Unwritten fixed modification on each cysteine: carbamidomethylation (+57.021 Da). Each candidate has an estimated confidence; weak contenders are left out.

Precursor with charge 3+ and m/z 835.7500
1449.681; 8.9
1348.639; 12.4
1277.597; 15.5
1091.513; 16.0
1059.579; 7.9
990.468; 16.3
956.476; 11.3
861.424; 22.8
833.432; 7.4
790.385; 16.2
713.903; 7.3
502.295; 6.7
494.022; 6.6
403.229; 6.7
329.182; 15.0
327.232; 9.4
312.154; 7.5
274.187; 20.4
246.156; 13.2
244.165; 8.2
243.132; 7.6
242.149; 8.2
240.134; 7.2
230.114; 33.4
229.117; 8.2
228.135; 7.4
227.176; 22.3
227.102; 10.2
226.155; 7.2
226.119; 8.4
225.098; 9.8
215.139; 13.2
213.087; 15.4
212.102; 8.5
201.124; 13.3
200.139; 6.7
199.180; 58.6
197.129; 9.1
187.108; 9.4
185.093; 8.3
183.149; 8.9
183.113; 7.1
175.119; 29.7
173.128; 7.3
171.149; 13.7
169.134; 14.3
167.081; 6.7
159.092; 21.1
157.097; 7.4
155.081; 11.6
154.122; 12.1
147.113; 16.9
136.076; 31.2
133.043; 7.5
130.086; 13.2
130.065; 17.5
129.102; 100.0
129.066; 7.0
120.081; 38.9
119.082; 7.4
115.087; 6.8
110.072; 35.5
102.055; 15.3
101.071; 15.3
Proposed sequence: LITQ[Deamidated]VYLSHTAWTEACQVEVR 80%; LITQVYLSHTAWTEACQVEVR with an M+1 precursor 15%
Deamidation and a 13C precursor both add about 1 Da.
Source protein: Integrator complex subunit 4 (INTS4, Q96HW7)
Residues: 892-912
Neutral mass: 2504.228 Da
Matched peaks (first sequence):
1449.681; 8.9 [y12]
1348.639; 12.4 [y11]
1277.597; 15.5 [y10]
1091.513; 16.0 [y9]
1059.579; 7.9 [unknown]
990.468; 16.3 [y8]
956.476; 11.3 [unknown]
861.424; 22.8 [y7]
833.432; 7.4 [unknown]
790.385; 16.2 [y6]
713.903; 7.3 [unknown]
502.295; 6.7 [y4]
494.022; 6.6 [unknown]
403.229; 6.7 [y3]
329.182; 15.0 [unknown]
327.232; 9.4 [unknown]
312.154; 7.5 [unknown]
274.187; 20.4 [y2]
246.156; 13.2 [unknown]
244.165; 8.2 [unknown]
243.132; 7.6 [unknown]
242.149; 8.2 [unknown]
240.134; 7.2 [unknown]
230.114; 33.4 [unknown]
229.117; 8.2 [unknown]
228.135; 7.4 [unknown]
227.176; 22.3 [b2]
227.102; 10.2 [unknown]
226.155; 7.2 [unknown]
226.119; 8.4 [unknown]
225.098; 9.8 [unknown]
215.139; 13.2 [unknown]
213.087; 15.4 [unknown]
212.102; 8.5 [unknown]
201.124; 13.3 [unknown]
200.139; 6.7 [unknown]
199.180; 58.6 [a2]
197.129; 9.1 [unknown]
187.108; 9.4 [unknown]
185.093; 8.3 [unknown]
183.149; 8.9 [unknown]
183.113; 7.1 [unknown]
175.119; 29.7 [y1]
173.128; 7.3 [unknown]
171.149; 13.7 [unknown]
169.134; 14.3 [unknown]
167.081; 6.7 [unknown]
159.092; 21.1 [Imm-W]
157.097; 7.4 [unknown]
155.081; 11.6 [unknown]
154.122; 12.1 [unknown]
147.113; 16.9 [unknown]
136.076; 31.2 [Imm-Y]
133.043; 7.5 [Imm-C(cam)]
130.086; 13.2 [unknown]
130.065; 17.5 [unknown]
129.102; 100.0 [unknown]
129.066; 7.0 [unknown]
120.081; 38.9 [unknown]
119.082; 7.4 [unknown]
115.087; 6.8 [unknown]
110.072; 35.5 [Imm-H]
102.055; 15.3 [Imm-E]
101.071; 15.3 [Imm-Q]

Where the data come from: The biological material was derived from Homo sapiens. Sample conditions: material: peripheral blood mononuclear cells; treatment: inflammatory stimulation; extract: nuclear proteins; method: Q Exactive LC-MS/MS. The peptides result from digestion with trypsin. Fragmentation mode: HCD.